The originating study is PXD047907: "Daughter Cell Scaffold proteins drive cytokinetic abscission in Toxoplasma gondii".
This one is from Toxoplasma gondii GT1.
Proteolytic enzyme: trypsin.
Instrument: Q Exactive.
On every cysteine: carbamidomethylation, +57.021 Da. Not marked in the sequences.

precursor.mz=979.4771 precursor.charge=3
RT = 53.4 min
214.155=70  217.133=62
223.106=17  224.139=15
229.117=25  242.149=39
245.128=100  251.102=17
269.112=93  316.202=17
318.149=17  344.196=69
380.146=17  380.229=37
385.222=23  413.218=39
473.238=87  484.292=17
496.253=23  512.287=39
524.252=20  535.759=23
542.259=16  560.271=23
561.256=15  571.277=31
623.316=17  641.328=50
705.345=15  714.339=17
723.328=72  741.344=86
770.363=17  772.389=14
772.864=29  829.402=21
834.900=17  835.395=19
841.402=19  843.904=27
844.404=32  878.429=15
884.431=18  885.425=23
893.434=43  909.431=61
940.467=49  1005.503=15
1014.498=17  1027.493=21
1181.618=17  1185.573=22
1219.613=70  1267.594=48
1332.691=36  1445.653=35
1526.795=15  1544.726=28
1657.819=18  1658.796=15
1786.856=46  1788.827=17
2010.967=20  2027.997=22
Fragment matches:
| m/z | ion |
|---|---|
| 269.11 | y2 |
| 473.24 | internal MEVL |
| 741.34 | y6 |
| 723.33 | y6-H2O |
| 214.16 | a2 |
| 344.20 | internal PFV |
| 909.43 | y8 |
| 641.33 | internal PAPFVE |
| 893.43 | b17++ |
| 512.29 | internal PAPFV |
| 242.15 | b2 |
| 413.22 | internal PAPF |
| 380.23 | internal PGPK |
| 844.40 | b16++ isotope |
| 843.90 | b16++ |
| 560.27 | internal PFVES |
| 2028.00 | b19 |
| 2010.97 | b19-NH3 |
| 835.40 | b16-NH3++ |
| 884.43 | b17-H2O++ |
| 1014.50 | b19++ |
| 770.36 | b15-H2O++ |
| 834.90 | b16-H2O++ |
| 380.15 | y3-H2O |
| 1181.62 | b11 |
| 251.10 | y2-H2O |
| 1005.50 | b19-H2O++ |
| 705.35 | b14-NH3++ |
| 224.14 | b2-H2O |
Interpretation: QIPGPKPGCFVSGTMEVLEPAPFVESY
Confidence: very likely
Modifications: only the fixed ones
Chemical formula: C134H202N30O40S2
Mass error: -1.4 ppm
Share of listed intensity explained: 53%
Backbone bonds with an ion: 7 of 26
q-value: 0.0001
Species: Toxoplasma gondii
Observed mass: 2935.409 Da
Order not shown by the fragments: Q1-I2, P3-V11, S12-E16, L18-E19, P20-A21, P22-E25, S26-Y27